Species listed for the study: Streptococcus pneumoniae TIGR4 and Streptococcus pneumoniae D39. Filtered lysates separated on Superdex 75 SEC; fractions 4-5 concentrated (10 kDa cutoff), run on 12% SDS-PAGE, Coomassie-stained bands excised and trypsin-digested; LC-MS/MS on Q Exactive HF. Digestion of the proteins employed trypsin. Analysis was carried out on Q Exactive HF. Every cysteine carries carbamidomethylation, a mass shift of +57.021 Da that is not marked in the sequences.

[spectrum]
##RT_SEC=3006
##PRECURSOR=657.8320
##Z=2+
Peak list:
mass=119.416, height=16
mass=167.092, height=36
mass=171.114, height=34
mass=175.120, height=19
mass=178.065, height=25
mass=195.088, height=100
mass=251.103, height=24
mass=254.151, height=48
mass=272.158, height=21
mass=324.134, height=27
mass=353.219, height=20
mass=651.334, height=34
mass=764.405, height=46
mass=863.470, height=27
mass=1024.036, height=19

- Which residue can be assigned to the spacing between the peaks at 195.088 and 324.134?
  Delta = 129.046; match: glutamate (E) (residue mass 129.043).

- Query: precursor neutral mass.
  From (m/z − 1.00728) × 2 we get 1313.649 Da.

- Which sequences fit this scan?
  #1 GHEQVIGGGTFGR (prob. 0.99)

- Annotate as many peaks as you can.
  y1 = 175.120, y7 = 651.334, y8 = 764.405, y9 = 863.470, b2 = 195.088, b3 = 324.134, a2 = 167.092, IG internal = 171.114

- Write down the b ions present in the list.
  b2 and b3.

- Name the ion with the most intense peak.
  The ion b2 gives the peak at m/z 195.088; it corresponds to the first 2 residues (GH), charge 1+.

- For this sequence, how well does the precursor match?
  +1.4 ppm, based on a calculated m/z of 657.8311.